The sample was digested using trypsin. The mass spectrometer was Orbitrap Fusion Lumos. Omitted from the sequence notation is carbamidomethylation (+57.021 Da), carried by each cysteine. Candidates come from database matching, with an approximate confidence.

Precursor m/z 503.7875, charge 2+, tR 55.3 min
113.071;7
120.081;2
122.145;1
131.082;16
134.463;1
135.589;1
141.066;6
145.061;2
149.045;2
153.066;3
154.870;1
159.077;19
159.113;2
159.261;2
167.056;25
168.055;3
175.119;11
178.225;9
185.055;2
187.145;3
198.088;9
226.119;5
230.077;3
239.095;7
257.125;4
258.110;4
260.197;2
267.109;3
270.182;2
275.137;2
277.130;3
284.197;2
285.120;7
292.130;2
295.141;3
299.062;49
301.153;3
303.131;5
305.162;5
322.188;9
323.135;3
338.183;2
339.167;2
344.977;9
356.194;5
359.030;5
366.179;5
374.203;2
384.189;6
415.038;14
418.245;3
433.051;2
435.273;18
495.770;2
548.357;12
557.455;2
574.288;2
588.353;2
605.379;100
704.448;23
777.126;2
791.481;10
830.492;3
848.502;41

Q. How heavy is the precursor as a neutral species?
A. 1005.560 Da, found by subtracting 1.00728 from the m/z and multiplying the difference by 2.

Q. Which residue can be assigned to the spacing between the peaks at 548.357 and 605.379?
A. The spacing comes out at 57.022. That corresponds to glycine (G), residue mass 57.021.

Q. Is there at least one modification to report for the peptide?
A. Negative.

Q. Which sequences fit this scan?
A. {"GTGSVGIIFR": "99%"}

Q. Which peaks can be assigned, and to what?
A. 120.081 (Imm-F); 131.082 (a2); 141.066 (b2-H2O); 145.061 (int. GS); 159.077 (b2); 175.119 (y1); 198.088 (b3-H2O); 270.182 (int. VGI); 275.137 (a4); 284.197 (int. GII); 285.120 (b4-H2O); 301.153 (int. GSVG); 303.131 (b4); 305.162 (y2-NH3); 322.188 (y2); 384.189 (b5-H2O); 418.245 (y3-NH3); 435.273 (y3); 548.357 (y4); 588.353 (y5-NH3); 605.379 (y5); 704.448 (y6); 791.481 (y7); 830.492 (y8-H2O); 848.502 (y8)

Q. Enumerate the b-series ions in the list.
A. b2 and b4.

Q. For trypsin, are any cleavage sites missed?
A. Count: 0.